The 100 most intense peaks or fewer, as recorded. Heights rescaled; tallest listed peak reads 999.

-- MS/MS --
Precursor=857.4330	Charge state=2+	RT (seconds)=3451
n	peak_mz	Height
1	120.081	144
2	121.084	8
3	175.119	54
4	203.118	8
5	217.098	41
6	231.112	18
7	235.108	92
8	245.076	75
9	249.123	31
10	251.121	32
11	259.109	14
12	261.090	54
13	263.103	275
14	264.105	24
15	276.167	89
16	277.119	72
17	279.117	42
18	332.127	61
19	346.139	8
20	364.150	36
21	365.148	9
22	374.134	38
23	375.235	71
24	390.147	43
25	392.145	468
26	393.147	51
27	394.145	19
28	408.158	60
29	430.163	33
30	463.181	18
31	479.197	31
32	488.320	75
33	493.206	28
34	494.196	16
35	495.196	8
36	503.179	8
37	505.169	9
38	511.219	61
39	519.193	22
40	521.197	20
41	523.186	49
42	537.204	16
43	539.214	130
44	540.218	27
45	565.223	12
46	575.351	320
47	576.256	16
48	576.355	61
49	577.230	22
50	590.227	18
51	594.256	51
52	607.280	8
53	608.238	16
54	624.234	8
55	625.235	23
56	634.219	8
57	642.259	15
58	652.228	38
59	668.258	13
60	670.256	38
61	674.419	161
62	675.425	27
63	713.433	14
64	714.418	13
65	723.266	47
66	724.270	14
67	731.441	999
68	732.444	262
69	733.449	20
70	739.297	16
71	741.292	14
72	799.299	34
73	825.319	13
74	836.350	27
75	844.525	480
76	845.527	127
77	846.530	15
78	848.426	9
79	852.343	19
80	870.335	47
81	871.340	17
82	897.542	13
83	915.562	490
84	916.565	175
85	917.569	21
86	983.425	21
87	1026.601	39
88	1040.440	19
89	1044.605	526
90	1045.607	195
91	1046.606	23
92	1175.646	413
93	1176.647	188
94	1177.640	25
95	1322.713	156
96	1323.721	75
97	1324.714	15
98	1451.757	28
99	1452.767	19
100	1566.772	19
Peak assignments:
175.119,y1+ +R
276.167,y2+ +T
375.235,y3+ +V
488.320,y4+ +L
575.351,y5+ +S
674.419,y6+ +V
731.441,y7+ +G
844.525,y8+ +L
915.562,y9+ +A
1044.605,y10+ +E
1175.646,y11+ +M
1322.713,y12+ +F
1451.757,y13+ +E
1566.772,y14+ +D
263.103,b2+ +FD
392.145,b3+ +E
539.214,b4+ +F
670.256,b5+ +M
799.299,b6+ +E
870.335,b7+ +A
983.425,b8+ +L
1040.440,b9+ +G
713.433,y7-H2O+
714.418,y7-NH3+
1026.601,y10-H2O+
374.134,b3-H2O+
235.108,a2+
364.150,a3+
511.219,a4+
642.259,a5+
848.426,precursor-H2O++
245.076,int(DE)
249.123,int(EF-CO)
251.121,int(FM-CO)
259.109,int(EF-H2O)
261.090,int(ME)
277.119,int(EF)
279.117,int(FM)
332.127,int(MEA)
390.147,int(EFM-H2O)
408.158,int(EFM)
479.197,int(FMEA)
523.186,int(DEFM)
537.204,int(EFME)
120.081,Imm-F
121.084,Imm-F 13C
264.105,b2+ 13C
393.147,b3+ 13C
540.218,b4+ 13C
576.355,y5+ 13C
675.425,y6+ 13C
732.444,y7+ 13C
733.449,y7+ 13C2
845.527,y8+ 13C
846.530,y8+ 13C2
871.340,b7+ 13C
916.565,y9+ 13C
917.569,y9+ 13C2
1045.607,y10+ 13C
1046.606,y10+ 13C2
1176.647,y11+ 13C
1177.640,y11+ 13C2
1323.721,y12+ 13C
1324.714,y12+ 13C2
1452.767,y13+ 13C
Top hit: FDEFMEALGVSLVTR
Match confidence: very strong
Calculated mass: 1712.8444 Da
Precursor error: +4.1 ppm

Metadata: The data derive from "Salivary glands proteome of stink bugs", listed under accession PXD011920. Salivary glands of four mature females per species dissected, sonicated in extraction buffer, centrifuged; reduced, alkylated, 2D Clean-Up Kit, in-solution trypsin digestion; nanoLC-ESI Q Exactive Plus, positive mode. Sample conditions: material: salivary glands (mature females); extract: soluble protein, trypsin digest. Protease: trypsin. The instrument was Q Exactive Plus.